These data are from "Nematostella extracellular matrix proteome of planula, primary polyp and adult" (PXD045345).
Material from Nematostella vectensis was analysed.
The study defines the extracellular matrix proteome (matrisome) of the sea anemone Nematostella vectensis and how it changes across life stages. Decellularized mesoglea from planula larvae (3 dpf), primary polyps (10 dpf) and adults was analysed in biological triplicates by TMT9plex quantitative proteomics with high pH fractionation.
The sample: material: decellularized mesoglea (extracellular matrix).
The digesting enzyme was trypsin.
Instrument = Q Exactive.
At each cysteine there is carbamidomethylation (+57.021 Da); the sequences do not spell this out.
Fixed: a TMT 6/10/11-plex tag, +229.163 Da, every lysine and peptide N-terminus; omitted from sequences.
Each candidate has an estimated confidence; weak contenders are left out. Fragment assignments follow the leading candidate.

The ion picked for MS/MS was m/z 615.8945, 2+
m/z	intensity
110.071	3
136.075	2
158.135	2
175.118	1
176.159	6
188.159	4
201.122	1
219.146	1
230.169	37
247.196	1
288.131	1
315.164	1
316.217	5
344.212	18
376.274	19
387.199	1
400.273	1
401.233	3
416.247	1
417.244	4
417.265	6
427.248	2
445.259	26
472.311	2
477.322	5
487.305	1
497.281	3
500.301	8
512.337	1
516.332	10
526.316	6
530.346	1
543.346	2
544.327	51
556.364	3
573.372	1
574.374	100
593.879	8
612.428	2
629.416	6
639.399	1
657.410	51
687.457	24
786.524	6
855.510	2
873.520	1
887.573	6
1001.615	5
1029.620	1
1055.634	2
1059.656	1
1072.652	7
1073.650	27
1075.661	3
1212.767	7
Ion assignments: y1 (376.274); y2 (477.322); y3 (574.374); y4 (687.457); y5 (786.524); y6 (887.573); b1 (344.212); b2 (445.259); b3 (544.327); b4 (657.410); b6 (855.510); y3-H2O (556.364); b2-H2O (427.248); b3-H2O (526.316); b4-H2O (639.399); a1 (316.217); a2 (417.265); a3 (516.332); a4 (629.416); TV internal (201.122); intact tag (230.169)
Ranking:
#1 NTVIPTK | 0.99
Mods: only the fixed ones; Chemical formula: C50[13C]8H101N11[15N]2O15; Calculated monoisotopic mass: 1229.7749 Da; Explained intensity: 76%; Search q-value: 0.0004; Source protein: Endoplasmic reticulum chaperone BIP (NEMVEDRAFT_v1g216823, A7SSL5); Neutral mass: 1229.774 Da